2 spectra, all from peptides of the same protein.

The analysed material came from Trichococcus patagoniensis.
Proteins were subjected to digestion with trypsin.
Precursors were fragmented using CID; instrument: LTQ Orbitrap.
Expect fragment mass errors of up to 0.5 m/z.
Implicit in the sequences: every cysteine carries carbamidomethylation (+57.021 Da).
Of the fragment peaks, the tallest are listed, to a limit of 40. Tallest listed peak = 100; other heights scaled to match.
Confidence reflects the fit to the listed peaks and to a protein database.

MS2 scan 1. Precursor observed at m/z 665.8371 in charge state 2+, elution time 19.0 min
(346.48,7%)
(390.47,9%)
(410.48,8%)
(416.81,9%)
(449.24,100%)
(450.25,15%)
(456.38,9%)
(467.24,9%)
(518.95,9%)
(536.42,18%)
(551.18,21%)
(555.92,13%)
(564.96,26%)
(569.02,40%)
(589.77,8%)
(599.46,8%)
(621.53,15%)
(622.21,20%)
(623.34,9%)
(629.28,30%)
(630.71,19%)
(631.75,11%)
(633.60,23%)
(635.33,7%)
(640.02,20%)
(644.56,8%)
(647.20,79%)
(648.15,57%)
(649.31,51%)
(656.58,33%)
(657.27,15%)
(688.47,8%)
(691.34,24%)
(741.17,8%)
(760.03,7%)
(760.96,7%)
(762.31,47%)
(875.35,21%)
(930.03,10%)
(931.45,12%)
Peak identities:
| m/z | ion |
|---|---|
| 691.34 | y6 |
| 762.31 | y7 +A |
| 875.35 | y8 +L |
| 536.42 | y10^2 +PV |
| 564.96 | y11^2 +G |
| 569.02 | b6 |
| 741.17 | b8 +AT |
| 599.46 | y12-18^2 |
| 551.18 | b6-18 |
| 622.21 | b7-18 |
| 656.58 | prec-18^2 |
| 623.34 | b7-18 isotope |
Possible sequences:
* DSGPVLATSNDVR (99%)

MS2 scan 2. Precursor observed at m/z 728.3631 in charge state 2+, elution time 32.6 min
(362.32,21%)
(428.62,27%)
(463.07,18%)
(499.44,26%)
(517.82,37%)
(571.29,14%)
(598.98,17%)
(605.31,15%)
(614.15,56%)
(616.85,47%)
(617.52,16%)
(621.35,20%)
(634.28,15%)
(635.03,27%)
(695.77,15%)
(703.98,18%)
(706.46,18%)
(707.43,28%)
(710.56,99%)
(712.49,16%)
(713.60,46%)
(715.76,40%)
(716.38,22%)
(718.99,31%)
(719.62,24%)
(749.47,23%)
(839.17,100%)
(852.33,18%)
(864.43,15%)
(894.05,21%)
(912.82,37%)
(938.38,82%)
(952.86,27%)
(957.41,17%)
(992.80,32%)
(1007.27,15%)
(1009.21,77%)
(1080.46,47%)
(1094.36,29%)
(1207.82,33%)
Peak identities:
| m/z | ion |
|---|---|
| 463.07 | y4 |
| 839.17 | y7 +DNF |
| 938.38 | y8 +V |
| 1009.21 | y9 +A |
| 1080.46 | y10 +A |
| 614.15 | y11^2 +F |
| 517.82 | b5 |
| 1094.36 | b10 |
| 605.31 | y11-18^2 |
| 362.32 | y3 or y6^2 |
| 718.99 | prec-18^2 |
Possible sequences:
* EVFAAVDNFTNTK (99%)

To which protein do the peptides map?
Exopolysaccharide biosynthesis polyprenyl glycosylphosphotransferase (C8U37_106172, A0A2T5IMJ7).

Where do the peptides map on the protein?
EVFAAVDNFTNTK (149-161), DSGPVLATSNDVR (317-329).

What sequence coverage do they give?
The peptides include 26 of the 464 residues of the protein (6%).